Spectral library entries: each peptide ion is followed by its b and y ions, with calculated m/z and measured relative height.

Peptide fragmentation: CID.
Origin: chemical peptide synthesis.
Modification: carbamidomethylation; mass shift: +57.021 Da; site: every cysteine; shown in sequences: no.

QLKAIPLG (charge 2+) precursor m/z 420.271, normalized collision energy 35
```
189.123;4 <y2>
242.150;5 <b2>
277.687;1 <b5++>
286.176;100 <y3>
326.213;32 <b6++>
356.242;4 <y7++>
370.245;3 <b3>
382.755;93 <b7++>
399.260;7 <y4>
441.282;2 <b4>
470.297;2 <y5>
554.366;49 <b5>
598.392;9 <y6>
651.419;5 <b6>
711.476;2 <y7>
```

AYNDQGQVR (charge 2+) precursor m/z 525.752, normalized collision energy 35
```
175.119;23 <y1>
235.108;36 <b2>
274.187;36 <y2>
349.151;10 <b3>
402.246;14 <y3>
408.702;53 <y7++>
459.267;81 <y4>
464.178;33 <b4>
490.233;30 <y8++>
587.326;47 <y5>
592.236;17 <b5>
649.258;5 <b6>
702.353;44 <y6>
777.316;15 <b7>
816.396;100 <y7>
876.385;6 <b8>
```

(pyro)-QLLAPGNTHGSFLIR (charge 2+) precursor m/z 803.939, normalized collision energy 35
```
338.207;7 <b3>
401.287;2 <y3>
409.245;2 <b4>
415.238;1 <y7++>
522.783;2 <y9++>
548.355;2 <y4>
551.294;3 <y10++>
563.319;1 <b6>
599.820;100 <y11++>
635.388;14 <y5>
692.409;17 <y6>
748.423;1 <y14++>
778.409;2 <b8>
829.468;12 <y7>
915.468;3 <b9>
930.516;8 <y8>
972.490;2 <b10>
1044.558;2 <y9>
1059.522;1 <b11>
1101.580;4 <y10>
1198.633;27 <y11>
1206.590;1 <b12>
1319.674;1 <b13>
1432.758;3 <b14>
```

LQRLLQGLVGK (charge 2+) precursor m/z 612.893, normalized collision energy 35
```
204.134;24 <y2>
242.150;3 <b2>
303.203;26 <y3>
376.742;1 <b6++>
398.251;10 <b3>
405.253;5 <b7++>
416.287;4 <y4>
461.795;7 <b8++>
473.308;22 <y5>
492.322;9 <y9++>
511.335;9 <b4>
539.840;4 <b10++>
556.351;6 <y10++>
601.367;7 <y6>
624.419;17 <b5>
714.451;7 <y7>
752.478;34 <b6>
809.499;15 <b7>
827.535;11 <y8>
922.583;67 <b8>
983.636;5 <y9>
1021.652;100 <b9>
1078.673;28 <b10>
```

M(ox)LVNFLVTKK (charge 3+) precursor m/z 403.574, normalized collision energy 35
```
238.166;7 <y4++>
261.127;5 <b2>
275.208;2 <y2>
294.708;5 <y5++>
360.195;2 <b3>
368.242;5 <y6++>
376.255;31 <y3>
425.263;12 <y7++>
474.238;2 <b4>
475.324;100 <y4>
531.340;14 <y9++>
588.408;2 <y5>
621.307;19 <b5>
734.391;2 <b6>
```

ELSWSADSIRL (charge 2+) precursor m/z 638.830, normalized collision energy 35
```
243.134;12 <b2>
288.203;41 <y2>
330.166;6 <b3>
401.287;13 <y3>
474.251;12 <y8++>
488.319;37 <y4>
516.245;14 <b4>
517.767;15 <y9++>
573.283;73 <b10++>
574.309;23 <y10++>
603.277;52 <b5>
674.383;46 <y6>
761.415;100 <y7>
789.341;8 <b7>
876.373;2 <b8>
947.495;22 <y8>
989.457;5 <b9>
1034.526;38 <y9>
1145.559;3 <b10>
```